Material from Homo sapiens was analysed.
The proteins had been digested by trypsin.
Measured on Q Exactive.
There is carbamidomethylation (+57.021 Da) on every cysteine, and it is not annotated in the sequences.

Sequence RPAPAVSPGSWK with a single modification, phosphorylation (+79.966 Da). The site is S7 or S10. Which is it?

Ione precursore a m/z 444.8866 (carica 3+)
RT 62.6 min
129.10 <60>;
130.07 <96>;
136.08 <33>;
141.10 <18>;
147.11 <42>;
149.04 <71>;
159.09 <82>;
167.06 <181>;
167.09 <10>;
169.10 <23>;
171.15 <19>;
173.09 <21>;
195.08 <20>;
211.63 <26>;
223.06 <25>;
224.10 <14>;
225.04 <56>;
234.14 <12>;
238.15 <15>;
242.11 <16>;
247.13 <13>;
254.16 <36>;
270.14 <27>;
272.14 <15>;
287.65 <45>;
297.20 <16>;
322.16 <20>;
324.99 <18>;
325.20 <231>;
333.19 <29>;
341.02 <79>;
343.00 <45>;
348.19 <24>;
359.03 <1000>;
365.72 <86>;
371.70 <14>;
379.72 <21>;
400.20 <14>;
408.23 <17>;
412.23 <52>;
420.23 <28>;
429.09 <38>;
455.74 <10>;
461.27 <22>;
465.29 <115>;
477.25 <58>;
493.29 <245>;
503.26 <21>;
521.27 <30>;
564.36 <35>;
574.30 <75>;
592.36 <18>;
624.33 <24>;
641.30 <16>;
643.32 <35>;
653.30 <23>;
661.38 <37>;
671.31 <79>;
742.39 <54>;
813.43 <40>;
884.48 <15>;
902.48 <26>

The site is S7: RPAPAVS(+79.97)PGSWK. Ion evidence (y5(2+) at 287.65, y4 at 477.25 and y5 at 574.30) fits S7, not S10.

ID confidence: firm, 99%
Peak labels:
y1-H2O: 129.10
y1: 147.11
imm W: 159.09
b4(2+): 211.63
int. PGS-H2O: 224.10
int. PGS: 242.11
b2: 254.16
y5(2+): 287.65
a3: 297.20
y6-H3PO4(2+): 322.16
b3: 325.20
y2: 333.19
y7-H3PO4(2+): 371.70
b8-H3PO4(2+): 379.72
b9-H3PO4(2+): 408.23
parent-H3PO4(3+): 412.23
y3: 420.23
y9-H3PO4(2+): 455.74
a5: 465.29
y4: 477.25
b5: 493.29
a6: 564.36
y5: 574.30
b6: 592.36
y6-H3PO4: 643.32
b7-H3PO4: 661.38
y7-H3PO4: 742.39
y8-H3PO4: 813.43
b10-H3PO4: 902.48